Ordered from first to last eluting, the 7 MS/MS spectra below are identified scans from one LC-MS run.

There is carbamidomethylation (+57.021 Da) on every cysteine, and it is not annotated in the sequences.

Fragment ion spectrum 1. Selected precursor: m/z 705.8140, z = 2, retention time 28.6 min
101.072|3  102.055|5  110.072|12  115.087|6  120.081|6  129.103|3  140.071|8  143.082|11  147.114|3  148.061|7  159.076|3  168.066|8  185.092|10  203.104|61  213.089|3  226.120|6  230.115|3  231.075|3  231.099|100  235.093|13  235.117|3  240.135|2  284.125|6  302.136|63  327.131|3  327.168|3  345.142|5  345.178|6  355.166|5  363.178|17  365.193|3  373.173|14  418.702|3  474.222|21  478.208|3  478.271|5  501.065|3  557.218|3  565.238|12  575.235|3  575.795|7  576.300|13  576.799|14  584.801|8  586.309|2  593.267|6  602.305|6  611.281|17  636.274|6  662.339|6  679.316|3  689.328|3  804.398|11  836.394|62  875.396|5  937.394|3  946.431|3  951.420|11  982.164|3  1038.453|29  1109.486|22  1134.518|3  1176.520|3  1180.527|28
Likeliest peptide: TEAASDPQHPAASE [0.99]
Molecular formula: C57H87N17O25 | Calculated monoisotopic mass: 1409.6059 Da | Mass error: +5.3 ppm | Intensity explained: 78%
Annotation:
101.072|3[immonium Q]  102.055|5[immonium E]  110.072|12[immonium H]  115.087|6[internal-AA-CO]  120.081|6[n/a]  129.103|3[n/a]  140.071|8[n/a]  143.082|11[internal-AA]  147.114|3[n/a]  148.061|7[y1]  159.076|3[internal-AS]  168.066|8[n/a]  185.092|10[n/a]  203.104|61[a2]  213.089|3[b2-H2O]  226.120|6[internal-PQ]  230.115|3[internal-AAS]  231.075|3[n/a]  231.099|100[b2]  235.093|13[y2]  235.117|3[n/a]  240.135|2[internal-PAA]  284.125|6[b3-H2O]  302.136|63[b3]  327.131|3[n/a]  327.168|3[internal-PAAS]  345.142|5[internal-AASD]  345.178|6[a4]  355.166|5[b4-H2O]  363.178|17[internal-PQH]  365.193|3[n/a]  373.173|14[b4]  418.702|3[y8++]  474.222|21[y5]  478.208|3[internal-DPQH]  478.271|5[n/a]  501.065|3[n/a]  557.218|3[b6-H2O]  565.238|12[n/a]  575.235|3[b6]  575.795|7[n/a]  576.300|13[n/a]  576.799|14[n/a]  584.801|8[n/a]  586.309|2[n/a]  593.267|6[y6-H2O]  602.305|6[internal-PQHPAA]  611.281|17[y6]  636.274|6[n/a]  662.339|6[n/a]  679.316|3[n/a]  689.328|3[n/a]  804.398|11[n/a]  836.394|62[y8]  875.396|5[n/a]  937.394|3[n/a]  946.431|3[n/a]  951.420|11[y9]  982.164|3[n/a]  1038.453|29[y10]  1109.486|22[y11]  1134.518|3[n/a]  1176.520|3[n/a]  1180.527|28[y12]

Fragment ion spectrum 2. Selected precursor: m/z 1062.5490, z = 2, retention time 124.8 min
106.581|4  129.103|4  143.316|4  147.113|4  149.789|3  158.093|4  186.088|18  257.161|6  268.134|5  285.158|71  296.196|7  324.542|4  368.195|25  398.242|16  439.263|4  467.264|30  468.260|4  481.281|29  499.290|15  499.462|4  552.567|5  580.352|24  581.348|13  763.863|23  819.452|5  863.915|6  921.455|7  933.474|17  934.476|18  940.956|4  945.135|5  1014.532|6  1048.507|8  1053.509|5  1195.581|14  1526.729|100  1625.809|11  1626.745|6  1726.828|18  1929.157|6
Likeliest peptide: NAVITVPAYFN(+0.98)DSQRQATK [0.85]; NAVITVPAYFNDSQRQ(+0.98)ATK [0.05]; NAVITVPAYFNDSQ(+0.98)RQATK [0.05]
Molecular formula: C93H146N26O31 | Calculated monoisotopic mass: 2123.0647 Da | Mass error: +8.8 ppm | Intensity explained: 69%
Annotation for the first candidate:
106.581|4[n/a]  129.103|4[y1-H2O]  143.316|4[n/a]  147.113|4[y1]  149.789|3[n/a]  158.093|4[a2]  186.088|18[b2]  257.161|6[a3]  268.134|5[b3-NH3]  285.158|71[b3]  296.196|7[n/a]  324.542|4[n/a]  368.195|25[n/a]  398.242|16[b4]  439.263|4[n/a]  467.264|30[n/a]  468.260|4[n/a]  481.281|29[b5-H2O]  499.290|15[b5]  499.462|4[n/a]  552.567|5[n/a]  580.352|24[b6-H2O]  581.348|13[n/a]  763.863|23[y13++]  819.452|5[n/a]  863.915|6[n/a]  921.455|7[n/a]  933.474|17[y8]  934.476|18[y8 M+1]  940.956|4[n/a]  945.135|5[n/a]  1014.532|6[n/a]  1048.507|8[y9]  1053.509|5[n/a]  1195.581|14[y10]  1526.729|100[y13]  1625.809|11[y14]  1626.745|6[n/a]  1726.828|18[n/a]  1929.157|6[n/a]

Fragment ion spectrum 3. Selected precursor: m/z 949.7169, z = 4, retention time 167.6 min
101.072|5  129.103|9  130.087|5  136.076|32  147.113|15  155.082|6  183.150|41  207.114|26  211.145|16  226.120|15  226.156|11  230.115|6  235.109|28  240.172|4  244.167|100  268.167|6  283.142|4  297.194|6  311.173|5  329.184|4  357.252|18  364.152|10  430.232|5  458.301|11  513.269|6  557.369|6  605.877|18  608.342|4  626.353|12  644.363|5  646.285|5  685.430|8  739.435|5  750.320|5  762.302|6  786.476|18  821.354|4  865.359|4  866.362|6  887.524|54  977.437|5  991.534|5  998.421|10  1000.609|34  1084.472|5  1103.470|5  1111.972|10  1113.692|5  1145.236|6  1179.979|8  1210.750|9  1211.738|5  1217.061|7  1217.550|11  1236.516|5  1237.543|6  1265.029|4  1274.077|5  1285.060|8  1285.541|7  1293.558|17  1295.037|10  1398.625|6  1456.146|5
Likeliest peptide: AYEPQGGSGYDYSYAGGRGSYGDLGGPIITTQVTIPK [0.90]
Molecular formula: C169H251N43O57 | Calculated monoisotopic mass: 3794.8064 Da | Mass error: +8.4 ppm | Intensity explained: 76%
Annotation:
101.072|5[immonium Q]  129.103|9[y1-H2O]  130.087|5[y1-NH3]  136.076|32[immonium Y]  147.113|15[y1]  155.082|6[internal-GP]  183.150|41[internal-PI-CO]  207.114|26[a2]  211.145|16[internal-PI]  226.120|15[internal-PQ]  226.156|11[y2-H2O]  230.115|6[internal-TQ]  235.109|28[b2]  240.172|4[n/a]  244.167|100[y2]  268.167|6[internal-GPI]  283.142|4[internal-PQG]  297.194|6[n/a]  311.173|5[internal-TQV-H2O]  329.184|4[internal-TQV]  357.252|18[y3]  364.152|10[b3]  430.232|5[internal-TTQV]  458.301|11[y4]  513.269|6[n/a]  557.369|6[y5]  605.877|18[y11++]  608.342|4[n/a]  626.353|12[n/a]  644.363|5[n/a]  646.285|5[b6]  685.430|8[y6]  739.435|5[n/a]  750.320|5[n/a]  762.302|6[n/a]  786.476|18[y7]  821.354|4[n/a]  865.359|4[n/a]  866.362|6[n/a]  887.524|54[y8]  977.437|5[n/a]  991.534|5[n/a]  998.421|10[n/a]  1000.609|34[y9]  1084.472|5[n/a]  1103.470|5[n/a]  1111.972|10[n/a]  1113.692|5[y10]  1145.236|6[n/a]  1179.979|8[b23++]  1210.750|9[y11]  1211.738|5[n/a]  1217.061|7[n/a]  1217.550|11[n/a]  1236.516|5[n/a]  1237.543|6[n/a]  1265.029|4[b25++]  1274.077|5[n/a]  1285.060|8[n/a]  1285.541|7[n/a]  1293.558|17[b26++]  1295.037|10[n/a]  1398.625|6[b28++]  1456.146|5[n/a]

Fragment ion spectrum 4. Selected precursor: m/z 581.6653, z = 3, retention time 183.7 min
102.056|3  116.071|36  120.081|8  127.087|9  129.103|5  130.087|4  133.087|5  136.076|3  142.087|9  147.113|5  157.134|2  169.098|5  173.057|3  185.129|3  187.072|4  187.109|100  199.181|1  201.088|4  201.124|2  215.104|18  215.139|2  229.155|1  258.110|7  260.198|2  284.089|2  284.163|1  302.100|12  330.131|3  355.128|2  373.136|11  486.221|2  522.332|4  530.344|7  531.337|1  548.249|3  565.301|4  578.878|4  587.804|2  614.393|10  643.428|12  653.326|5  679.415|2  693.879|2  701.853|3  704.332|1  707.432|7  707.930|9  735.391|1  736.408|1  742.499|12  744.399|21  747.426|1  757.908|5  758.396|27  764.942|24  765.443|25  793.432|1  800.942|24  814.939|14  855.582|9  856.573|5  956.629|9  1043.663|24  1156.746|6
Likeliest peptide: DVDGEALSTLVLNRLK [0.99]
Molecular formula: C75H131N21O26 | Calculated monoisotopic mass: 1741.9574 Da | Mass error: +9.5 ppm | Intensity explained: 63%
Annotation:
102.056|3[immonium E]  116.071|36[n/a]  120.081|8[n/a]  127.087|9[n/a]  129.103|5[y1-H2O]  130.087|4[y1-NH3]  133.087|5[n/a]  136.076|3[n/a]  142.087|9[n/a]  147.113|5[y1]  157.134|2[internal-AL-CO]  169.098|5[n/a]  173.057|3[internal-DG]  185.129|3[internal-AL]  187.072|4[internal-GE]  187.109|100[a2]  199.181|1[n/a]  201.088|4[internal-EA]  201.124|2[internal-LS]  215.104|18[b2]  215.139|2[internal-TL]  229.155|1[n/a]  258.110|7[internal-GEA]  260.198|2[y2]  284.089|2[internal-DGE-H2O]  284.163|1[n/a]  302.100|12[internal-DGE]  330.131|3[b3]  355.128|2[n/a]  373.136|11[internal-DGEA]  486.221|2[n/a]  522.332|4[y9++]  530.344|7[y4]  531.337|1[n/a]  548.249|3[n/a]  565.301|4[n/a]  578.878|4[y10++]  587.804|2[n/a]  614.393|10[y11++]  643.428|12[y5]  653.326|5[n/a]  679.415|2[n/a]  693.879|2[n/a]  701.853|3[n/a]  704.332|1[n/a]  707.432|7[y13++]  707.930|9[y13++ M+1]  735.391|1[n/a]  736.408|1[n/a]  742.499|12[y6]  744.399|21[n/a]  747.426|1[n/a]  757.908|5[n/a]  758.396|27[n/a]  764.942|24[y14++]  765.443|25[y14++ M+1]  793.432|1[n/a]  800.942|24[n/a]  814.939|14[n/a]  855.582|9[y7]  856.573|5[n/a]  956.629|9[y8]  1043.663|24[y9]  1156.746|6[y10]

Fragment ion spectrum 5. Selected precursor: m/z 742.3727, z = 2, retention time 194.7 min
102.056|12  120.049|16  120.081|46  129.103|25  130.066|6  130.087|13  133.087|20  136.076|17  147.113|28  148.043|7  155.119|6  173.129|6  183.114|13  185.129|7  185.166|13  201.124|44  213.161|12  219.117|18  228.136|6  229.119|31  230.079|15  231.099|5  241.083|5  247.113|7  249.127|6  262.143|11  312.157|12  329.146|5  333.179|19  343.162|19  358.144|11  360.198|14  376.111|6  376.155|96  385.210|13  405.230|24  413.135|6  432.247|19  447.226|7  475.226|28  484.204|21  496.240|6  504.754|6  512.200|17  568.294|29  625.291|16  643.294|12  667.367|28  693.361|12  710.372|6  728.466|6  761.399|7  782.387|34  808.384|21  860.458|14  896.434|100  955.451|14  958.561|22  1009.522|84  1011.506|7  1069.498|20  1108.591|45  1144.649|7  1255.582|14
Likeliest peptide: DLM(+15.99)VLNDVYRVM [0.99]
Molecular formula: C64H106N16O20S2 | Calculated monoisotopic mass: 1482.7211 Da | Mass error: +6.6 ppm | Intensity explained: 58%
Annotation:
102.056|12[n/a]  120.049|16[n/a]  120.081|46[n/a]  129.103|25[n/a]  130.066|6[n/a]  130.087|13[n/a]  133.087|20[n/a]  136.076|17[immonium Y]  147.113|28[n/a]  148.043|7[n/a]  155.119|6[n/a]  173.129|6[n/a]  183.114|13[n/a]  185.129|7[n/a]  185.166|13[internal-VL-CO]  201.124|44[a2]  213.161|12[internal-VL]  219.117|18[internal-M(+15.99)V-CO]  228.136|6[internal-LN]  229.119|31[b2]  230.079|15[internal-ND]  231.099|5[n/a]  241.083|5[n/a]  247.113|7[internal-M(+15.99)V]  249.127|6[y2]  262.143|11[n/a]  312.157|12[b3-CH4SO]  329.146|5[internal-NDV]  333.179|19[n/a]  343.162|19[internal-LND]  358.144|11[b3-H2O]  360.198|14[internal-LM(+15.99)V]  376.111|6[n/a]  376.155|96[b3]  385.210|13[n/a]  405.230|24[y3]  413.135|6[n/a]  432.247|19[n/a]  447.226|7[a4]  475.226|28[b4]  484.204|21[n/a]  496.240|6[n/a]  504.754|6[n/a]  512.200|17[n/a]  568.294|29[y4]  625.291|16[n/a]  643.294|12[n/a]  667.367|28[y5]  693.361|12[n/a]  710.372|6[prec-CH4SO++]  728.466|6[n/a]  761.399|7[n/a]  782.387|34[y6]  808.384|21[n/a]  860.458|14[n/a]  896.434|100[y7]  955.451|14[n/a]  958.561|22[n/a]  1009.522|84[y8]  1011.506|7[n/a]  1069.498|20[n/a]  1108.591|45[y9]  1144.649|7[n/a]  1255.582|14[n/a]

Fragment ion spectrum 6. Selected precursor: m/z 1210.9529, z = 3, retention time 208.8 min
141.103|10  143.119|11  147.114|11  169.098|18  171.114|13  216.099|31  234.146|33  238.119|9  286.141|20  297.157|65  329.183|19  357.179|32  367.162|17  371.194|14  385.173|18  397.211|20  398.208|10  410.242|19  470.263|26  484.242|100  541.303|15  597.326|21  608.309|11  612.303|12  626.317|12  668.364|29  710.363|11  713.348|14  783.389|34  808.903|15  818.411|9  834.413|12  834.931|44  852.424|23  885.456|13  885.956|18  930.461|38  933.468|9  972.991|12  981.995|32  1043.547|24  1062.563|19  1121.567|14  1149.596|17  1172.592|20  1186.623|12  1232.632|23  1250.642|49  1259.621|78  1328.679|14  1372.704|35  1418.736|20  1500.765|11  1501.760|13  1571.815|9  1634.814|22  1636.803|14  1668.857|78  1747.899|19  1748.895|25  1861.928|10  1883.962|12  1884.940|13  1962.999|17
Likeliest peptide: AVDALASSHPLSTPASEINTPAQISELFDAISYSK [0.99]
Molecular formula: C160H252N40O56 | Calculated monoisotopic mass: 3629.8101 Da | Mass error: +7.4 ppm | Intensity explained: 92%
Annotation:
141.103|10[internal-PA-CO]  143.119|11[a2]  147.114|11[y1]  169.098|18[internal-PA]  171.114|13[b2]  216.099|31[internal-NT]  234.146|33[y2]  238.119|9[n/a]  286.141|20[b3]  297.157|65[internal-PAQ]  329.183|19[a4]  357.179|32[b4]  367.162|17[n/a]  371.194|14[internal-DALA]  385.173|18[internal-PASE]  397.211|20[y3]  398.208|10[internal-TPAQ]  410.242|19[internal-PAQI]  470.263|26[b5]  484.242|100[y4]  541.303|15[b6]  597.326|21[y5]  608.309|11[n/a]  612.303|12[internal-PASEIN]  626.317|12[internal-PAQISE]  668.364|29[y6]  710.363|11[n/a]  713.348|14[n/a]  783.389|34[y7]  808.903|15[b17-H2O++]  818.411|9[n/a]  834.413|12[b9-H2O]  834.931|44[y15++]  852.424|23[b9]  885.456|13[y16++]  885.956|18[y16++ M+1]  930.461|38[y8]  933.468|9[y17-H2O++]  972.991|12[b20-H2O++]  981.995|32[b20++]  1043.547|24[y9]  1062.563|19[b11]  1121.567|14[b23-NH3++]  1149.596|17[b12]  1172.592|20[y10]  1186.623|12[b24++]  1232.632|23[b13-H2O]  1250.642|49[b13]  1259.621|78[y11]  1328.679|14[n/a]  1372.704|35[y12]  1418.736|20[b15]  1500.765|11[y13]  1501.760|13[y13 M+1]  1571.815|9[y14]  1634.814|22[b17]  1636.803|14[n/a]  1668.857|78[y15]  1747.899|19[b18]  1748.895|25[b18 M+1]  1861.928|10[b19]  1883.962|12[y17]  1884.940|13[n/a]  1962.999|17[b20]

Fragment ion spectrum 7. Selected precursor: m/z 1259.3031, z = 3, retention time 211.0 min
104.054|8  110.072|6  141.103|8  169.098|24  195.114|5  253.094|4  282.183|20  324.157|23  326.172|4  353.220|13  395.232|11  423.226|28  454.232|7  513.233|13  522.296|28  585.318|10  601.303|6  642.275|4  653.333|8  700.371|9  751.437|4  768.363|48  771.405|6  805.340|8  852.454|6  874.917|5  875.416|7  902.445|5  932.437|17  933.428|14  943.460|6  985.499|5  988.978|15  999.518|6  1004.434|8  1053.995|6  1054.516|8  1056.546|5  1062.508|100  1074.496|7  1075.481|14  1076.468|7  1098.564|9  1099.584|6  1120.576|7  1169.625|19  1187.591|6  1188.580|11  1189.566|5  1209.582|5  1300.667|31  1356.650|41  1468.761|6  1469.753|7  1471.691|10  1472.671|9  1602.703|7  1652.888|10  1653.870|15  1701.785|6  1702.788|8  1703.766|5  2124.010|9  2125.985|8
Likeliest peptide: LIGDPNLEFVAMPALAPPEVVMDPALAAQYEHDLE [0.90]
Molecular formula: C171H263N39O53S2 | Calculated monoisotopic mass: 3774.8525 Da | Mass error: +9.3 ppm | Intensity explained: 66%
Annotation:
104.054|8[immonium M]  110.072|6[immonium H]  141.103|8[internal-PA-CO]  169.098|24[internal-PA]  195.114|5[internal-PP]  253.094|4[internal-HD]  282.183|20[internal-PAL]  324.157|23[internal-PPE]  326.172|4[internal-PEV]  353.220|13[internal-PALA]  395.232|11[n/a]  423.226|28[internal-PPEV]  454.232|7[internal-PNLE]  513.233|13[y4]  522.296|28[internal-PPEVV]  585.318|10[n/a]  601.303|6[internal-PNLEF]  642.275|4[y5]  653.333|8[internal-PPEVVM]  700.371|9[internal-PNLEFV]  751.437|4[n/a]  768.363|48[n/a]  771.405|6[n/a]  805.340|8[y6]  852.454|6[b8]  874.917|5[n/a]  875.416|7[n/a]  902.445|5[n/a]  932.437|17[n/a]  933.428|14[n/a]  943.460|6[n/a]  985.499|5[n/a]  988.978|15[n/a]  999.518|6[b9]  1004.434|8[y8]  1053.995|6[y19-NH3++]  1054.516|8[n/a]  1056.546|5[n/a]  1062.508|100[y19++]  1074.496|7[n/a]  1075.481|14[y9]  1076.468|7[n/a]  1098.564|9[n/a]  1099.584|6[n/a]  1120.576|7[n/a]  1169.625|19[b11]  1187.591|6[n/a]  1188.580|11[n/a]  1189.566|5[n/a]  1209.582|5[n/a]  1300.667|31[b12]  1356.650|41[y12]  1468.761|6[b14]  1469.753|7[b14 M+1]  1471.691|10[y13]  1472.671|9[n/a]  1602.703|7[y14]  1652.888|10[b16]  1653.870|15[n/a]  1701.785|6[y15]  1702.788|8[y15 M+1]  1703.766|5[n/a]  2124.010|9[y19]  2125.985|8[n/a]

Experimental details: Sample source (organism): Homo sapiens. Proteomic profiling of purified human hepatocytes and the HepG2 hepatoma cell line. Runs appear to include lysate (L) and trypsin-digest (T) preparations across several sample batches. Sample conditions: method: Q Exactive, LC-MS/MS. The method of fragmentation was HCD.